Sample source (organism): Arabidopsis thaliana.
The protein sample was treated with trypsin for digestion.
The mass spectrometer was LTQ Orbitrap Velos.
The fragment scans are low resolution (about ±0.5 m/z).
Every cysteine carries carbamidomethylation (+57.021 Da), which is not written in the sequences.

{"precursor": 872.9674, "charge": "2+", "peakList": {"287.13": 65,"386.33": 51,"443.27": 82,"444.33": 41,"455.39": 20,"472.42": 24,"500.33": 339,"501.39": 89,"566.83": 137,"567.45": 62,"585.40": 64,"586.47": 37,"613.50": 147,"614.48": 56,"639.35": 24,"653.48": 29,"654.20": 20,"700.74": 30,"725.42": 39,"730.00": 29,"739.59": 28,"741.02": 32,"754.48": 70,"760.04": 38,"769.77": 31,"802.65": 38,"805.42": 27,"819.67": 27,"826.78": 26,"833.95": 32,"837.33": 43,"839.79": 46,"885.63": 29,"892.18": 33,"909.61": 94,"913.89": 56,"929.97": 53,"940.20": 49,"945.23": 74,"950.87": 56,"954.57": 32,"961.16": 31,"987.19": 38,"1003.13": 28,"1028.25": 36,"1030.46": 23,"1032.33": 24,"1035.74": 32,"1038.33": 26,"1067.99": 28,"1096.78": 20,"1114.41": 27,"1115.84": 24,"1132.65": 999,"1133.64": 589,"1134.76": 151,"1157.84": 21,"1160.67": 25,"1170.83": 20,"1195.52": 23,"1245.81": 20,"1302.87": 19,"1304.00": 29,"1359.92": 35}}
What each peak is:
653.48 → y5
754.48 → y6 +T
1132.65 → y10
566.83 → y10^2
1245.81 → y11 +L
730.00 → y14^2 +VGG
287.13 → b2 +(+26.02)-IF
386.33 → b3 +V
443.27 → b4 +G
500.33 → b5 +G
613.50 → b6 +L
472.42 → a5
585.40 → a6
501.39 → b5 iso1
614.48 → b6 iso1
1133.64 → y10 iso1
Likeliest peptide: (+26.02)-IFVGGLPPALTSDEFR
Probability: 0.90
Monoisotopic mass: 1743.9196 Da
Precursor error: +0.4 ppm
Cleavages seen: 7 of 15
Neutral mass: 1743.920 Da